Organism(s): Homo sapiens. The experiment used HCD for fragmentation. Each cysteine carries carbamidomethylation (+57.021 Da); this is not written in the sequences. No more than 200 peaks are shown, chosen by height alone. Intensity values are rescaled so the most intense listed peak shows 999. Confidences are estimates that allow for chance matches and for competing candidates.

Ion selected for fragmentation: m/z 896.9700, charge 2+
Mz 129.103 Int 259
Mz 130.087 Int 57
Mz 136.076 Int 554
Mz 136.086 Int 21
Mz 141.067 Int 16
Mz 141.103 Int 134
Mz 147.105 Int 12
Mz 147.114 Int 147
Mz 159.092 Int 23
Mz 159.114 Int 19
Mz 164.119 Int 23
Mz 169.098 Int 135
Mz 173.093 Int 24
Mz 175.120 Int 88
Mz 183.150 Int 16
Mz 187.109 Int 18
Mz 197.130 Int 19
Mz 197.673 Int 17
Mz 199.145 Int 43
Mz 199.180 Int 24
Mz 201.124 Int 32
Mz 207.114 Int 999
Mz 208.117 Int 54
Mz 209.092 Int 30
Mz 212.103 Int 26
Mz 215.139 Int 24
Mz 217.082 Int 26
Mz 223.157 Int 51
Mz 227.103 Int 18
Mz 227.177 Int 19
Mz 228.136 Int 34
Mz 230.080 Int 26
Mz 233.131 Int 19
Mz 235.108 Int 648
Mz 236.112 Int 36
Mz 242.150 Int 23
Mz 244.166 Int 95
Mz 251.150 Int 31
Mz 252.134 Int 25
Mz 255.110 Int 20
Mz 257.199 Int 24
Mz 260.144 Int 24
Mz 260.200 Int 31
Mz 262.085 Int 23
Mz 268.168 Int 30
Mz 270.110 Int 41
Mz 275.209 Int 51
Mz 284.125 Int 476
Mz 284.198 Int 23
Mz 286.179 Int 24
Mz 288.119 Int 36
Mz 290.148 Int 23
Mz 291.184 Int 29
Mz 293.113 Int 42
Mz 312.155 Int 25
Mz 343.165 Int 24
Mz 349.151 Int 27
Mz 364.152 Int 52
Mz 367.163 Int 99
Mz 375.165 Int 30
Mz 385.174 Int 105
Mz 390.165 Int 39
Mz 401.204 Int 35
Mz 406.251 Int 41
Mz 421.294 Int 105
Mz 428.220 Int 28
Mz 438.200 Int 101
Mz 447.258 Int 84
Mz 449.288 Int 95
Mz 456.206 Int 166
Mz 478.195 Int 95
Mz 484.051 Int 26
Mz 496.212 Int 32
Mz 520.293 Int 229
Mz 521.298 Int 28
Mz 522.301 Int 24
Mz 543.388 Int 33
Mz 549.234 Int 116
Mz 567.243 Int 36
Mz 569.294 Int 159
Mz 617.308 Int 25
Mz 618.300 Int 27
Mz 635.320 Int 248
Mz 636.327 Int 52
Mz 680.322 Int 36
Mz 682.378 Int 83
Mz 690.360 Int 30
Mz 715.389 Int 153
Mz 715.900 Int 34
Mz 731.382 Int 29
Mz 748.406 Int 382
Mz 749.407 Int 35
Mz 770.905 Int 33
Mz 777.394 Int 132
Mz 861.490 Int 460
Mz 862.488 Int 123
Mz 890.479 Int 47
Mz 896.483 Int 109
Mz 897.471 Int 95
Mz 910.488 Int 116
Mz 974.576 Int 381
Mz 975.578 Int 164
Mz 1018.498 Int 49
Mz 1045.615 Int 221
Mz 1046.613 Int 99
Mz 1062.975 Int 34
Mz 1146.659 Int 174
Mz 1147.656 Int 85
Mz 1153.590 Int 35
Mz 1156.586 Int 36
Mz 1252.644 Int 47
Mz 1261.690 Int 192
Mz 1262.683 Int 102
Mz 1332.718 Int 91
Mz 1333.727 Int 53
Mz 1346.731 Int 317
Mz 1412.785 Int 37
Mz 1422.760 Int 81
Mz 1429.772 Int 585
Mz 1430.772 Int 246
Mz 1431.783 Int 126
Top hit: AYEPADTALLLDNMKK [99%]
Modifications: none | Elemental formula: C79H129N19O26S | Calculated monoisotopic mass: 1791.9077 Da | Intensity explained: 73% | Bonds covered: 14 of 15 | Protein: Anterior gradient protein 2 homolog (AGR2, O95994) | Order taken from the database: A1-Y2
Peaks accounted for: 207.114: a2, 235.108: b2, 1429.772: y13, 136.076: imm Y, 284.125: internal-PAD, 861.490: y7, 748.406: y6, 974.576: y8, 129.103: y1-H2O, 635.320: y5, 1430.772: y13 13C, 520.293: y4, 1045.615: y9, 1261.690: y11, 1146.659: y10, 975.578: y8 13C, 569.294: internal-PADTAL, 715.389: y13++, 147.114: y1, 169.098: internal-PA, 141.103: internal-PA-CO, 1431.783: y13 13C2, 862.488: y7 13C, 385.174: internal-PADT, 1262.683: y11 13C, 1046.613: y9 13C, 1332.718: y12, 1147.656: y10 13C, 130.087: y1-NH3, 208.117: a2 13C, 1333.727: y12 13C, 364.152: b3, 636.327: y5 13C, 275.209: y2, 293.113: internal-YE, 406.251: y3, 270.110: internal-ADT-H2O, 390.165: internal-YEP, 236.112: b2 13C, 288.119: internal-ADT, 401.204: internal-DTAL, 749.407: y6 13C, 770.905: y14-H2O++, 209.092: internal-EP-H2O, 268.168: internal-TAL-H2O, 731.382: y6-NH3, 521.298: y4 13C, 618.300: y5-NH3, 230.080: internal-DN, 217.082: internal-DT, 617.308: y5-H2O, 286.179: internal-TAL, 343.165: internal-LDN, 173.093: internal-TA, 260.144: internal-MK, 257.199: y2-H2O, 199.180: internal-LL-CO, 227.177: internal-LL, 227.103: internal-EP